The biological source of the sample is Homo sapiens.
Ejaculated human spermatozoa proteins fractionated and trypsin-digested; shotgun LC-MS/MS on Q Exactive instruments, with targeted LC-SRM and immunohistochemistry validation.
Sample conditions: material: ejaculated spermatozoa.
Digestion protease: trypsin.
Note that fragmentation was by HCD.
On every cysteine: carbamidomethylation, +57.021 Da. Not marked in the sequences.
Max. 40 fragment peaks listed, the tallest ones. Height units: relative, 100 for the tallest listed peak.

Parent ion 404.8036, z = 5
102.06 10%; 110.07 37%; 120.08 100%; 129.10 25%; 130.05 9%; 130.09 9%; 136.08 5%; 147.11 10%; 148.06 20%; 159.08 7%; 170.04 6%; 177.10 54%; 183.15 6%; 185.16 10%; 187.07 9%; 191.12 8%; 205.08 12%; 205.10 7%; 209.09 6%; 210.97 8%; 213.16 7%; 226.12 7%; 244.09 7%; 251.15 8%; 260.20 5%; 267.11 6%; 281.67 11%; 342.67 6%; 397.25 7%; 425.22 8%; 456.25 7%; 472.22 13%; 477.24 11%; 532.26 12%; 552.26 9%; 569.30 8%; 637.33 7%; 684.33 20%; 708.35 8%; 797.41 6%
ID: GFNKNDAPLHEIN(+0.98)GDHLK
Assignment confidence: 99%
Molecular formula: C88H134N26O29
Monoisotopic mass: 2018.9810 Da
Mass error: +0.3 ppm
Explained intensity: 72%
Bonds covered: 9 of 17
Protein's organism: Homo sapiens
Peaks accounted for: 147.11 y1 +K | 260.20 y2 +L | 397.25 y3 +H | 569.30 y5 +GD | 684.33 y6 +N(+0.98) | 342.67 y6(2+) | 797.41 y7 +I | 532.26 y9(2+) +HE | 637.33 y11(2+) +PL | 425.22 y11(3+) | 205.10 b2 +GF | 129.10 y1-18 | 130.09 y1-17 | 177.10 a2 | 159.08 internal DA-28 | 187.07 internal DA | 251.15 internal LH | 267.11 internal HE | 472.22 internal NKND | 477.24 internal PLHE | 102.06 imm E | 110.07 imm H | 120.08 imm F